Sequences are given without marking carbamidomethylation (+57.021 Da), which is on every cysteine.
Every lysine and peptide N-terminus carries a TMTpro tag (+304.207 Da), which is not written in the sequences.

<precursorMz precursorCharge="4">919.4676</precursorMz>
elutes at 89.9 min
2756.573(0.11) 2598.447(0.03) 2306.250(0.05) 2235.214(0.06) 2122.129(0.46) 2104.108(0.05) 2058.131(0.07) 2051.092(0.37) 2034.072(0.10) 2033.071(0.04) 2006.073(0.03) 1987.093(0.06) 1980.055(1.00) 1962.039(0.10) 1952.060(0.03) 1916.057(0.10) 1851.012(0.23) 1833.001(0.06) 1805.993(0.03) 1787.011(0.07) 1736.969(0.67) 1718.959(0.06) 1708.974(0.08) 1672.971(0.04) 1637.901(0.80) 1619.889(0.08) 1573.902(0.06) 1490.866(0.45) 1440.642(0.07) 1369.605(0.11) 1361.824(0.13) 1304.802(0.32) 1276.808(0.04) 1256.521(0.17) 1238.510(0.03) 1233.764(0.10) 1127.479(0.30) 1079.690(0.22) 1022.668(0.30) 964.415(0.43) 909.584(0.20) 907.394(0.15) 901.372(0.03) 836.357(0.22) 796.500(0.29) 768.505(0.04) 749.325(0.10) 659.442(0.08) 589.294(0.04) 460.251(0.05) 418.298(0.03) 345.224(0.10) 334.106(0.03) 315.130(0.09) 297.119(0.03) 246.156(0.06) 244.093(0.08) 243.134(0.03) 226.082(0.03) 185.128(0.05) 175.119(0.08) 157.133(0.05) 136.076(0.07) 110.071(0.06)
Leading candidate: ILGAHILGPGAGEM(ox)VNEAALALEYGASCEDVAR
P(correct): 0.99
PTMs: oxidation on M14
Theoretical neutral mass: 3673.8405 Da
Error: +0.2 ppm
Intensity explained: 97%
Cleavages seen: 29 of 32
From protein: Dihydrolipoyl dehydrogenase, mitochondrial (Dld, Q6P6R2)
Protein positions: 450-482
Organism: Rattus norvegicus
Observed mass: 3673.841 Da
Order not shown by the fragments: L2-A4, P9-G10
Fragment ions:
ion	m/z
immonium H	110.07
immonium Y	136.08
internal-AL-CO	157.13
y1	175.12
internal-AL	185.13
internal-NE-H2O	226.08
internal-LE	243.13
internal-NE	244.09
y2	246.16
internal-NEA-H2O	297.12
internal-NEA	315.13
internal-GEM(ox)	334.11
y3	345.22
b1	418.30
y4	460.25
y5	589.29
b4	659.44
y6	749.33
a5	768.51
b5	796.50
y7	836.36
y8	907.39
b6	909.58
y9	964.42
b7	1022.67
b8	1079.69
y10	1127.48
b10	1233.76
y11-H2O	1238.51
y11	1256.52
a11	1276.81
b11	1304.80
b12	1361.82
y12	1369.61
y13	1440.64
b13	1490.87
b14-CH4SO	1573.90
b14-H2O	1619.89
b14	1637.90
b15-CH4SO	1672.97
a15	1708.97
b15-H2O	1718.96
b15	1736.97
b16-CH4SO	1787.01
b16-H2O	1833.00
b16	1851.01
b17-CH4SO	1916.06
a17	1952.06
b17-H2O	1962.04
b17	1980.06
b18-CH4SO	1987.09
b18-H2O	2033.07
b18-NH3	2034.07
b18	2051.09
b19-CH4SO	2058.13
b19-H2O	2104.11
b19	2122.13
b20	2235.21
b21	2306.25

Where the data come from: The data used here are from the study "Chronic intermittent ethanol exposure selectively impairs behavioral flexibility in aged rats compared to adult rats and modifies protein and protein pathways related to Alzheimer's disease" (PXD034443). The sample comes from Rattus norvegicus. The sample: material: hippocampus; time: aged (70 weeks old at start); tmt mix: ethanol gavage and water gavage rats; fraction: 3. Digestion protease: trypsin. The measurements were made on Q Exactive HF.